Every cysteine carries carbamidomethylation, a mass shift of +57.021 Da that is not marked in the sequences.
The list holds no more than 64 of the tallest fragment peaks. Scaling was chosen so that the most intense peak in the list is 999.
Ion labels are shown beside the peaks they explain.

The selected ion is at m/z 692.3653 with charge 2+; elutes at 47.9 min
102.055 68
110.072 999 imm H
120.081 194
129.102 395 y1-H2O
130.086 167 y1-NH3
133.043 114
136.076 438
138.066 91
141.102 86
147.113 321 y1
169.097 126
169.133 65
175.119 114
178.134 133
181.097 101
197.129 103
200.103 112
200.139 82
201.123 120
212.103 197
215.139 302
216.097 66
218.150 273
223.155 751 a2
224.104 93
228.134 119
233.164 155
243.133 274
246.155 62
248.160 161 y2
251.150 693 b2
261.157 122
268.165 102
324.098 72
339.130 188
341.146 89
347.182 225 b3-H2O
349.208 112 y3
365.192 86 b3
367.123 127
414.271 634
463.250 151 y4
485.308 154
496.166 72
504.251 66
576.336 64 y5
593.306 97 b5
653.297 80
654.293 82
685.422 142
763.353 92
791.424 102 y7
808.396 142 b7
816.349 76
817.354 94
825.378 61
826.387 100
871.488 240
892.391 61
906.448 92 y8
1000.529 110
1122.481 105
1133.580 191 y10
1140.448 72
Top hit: HINIDTNINTTK (0.50); HLNIDTNINTTK (0.50)

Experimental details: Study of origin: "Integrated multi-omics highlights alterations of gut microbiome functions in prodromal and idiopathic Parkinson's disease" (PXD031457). Experimental condition: organism: human gut metagenome; material: feces. Peptides were generated by digestion with trypsin. Spectra were acquired on Q Exactive HF.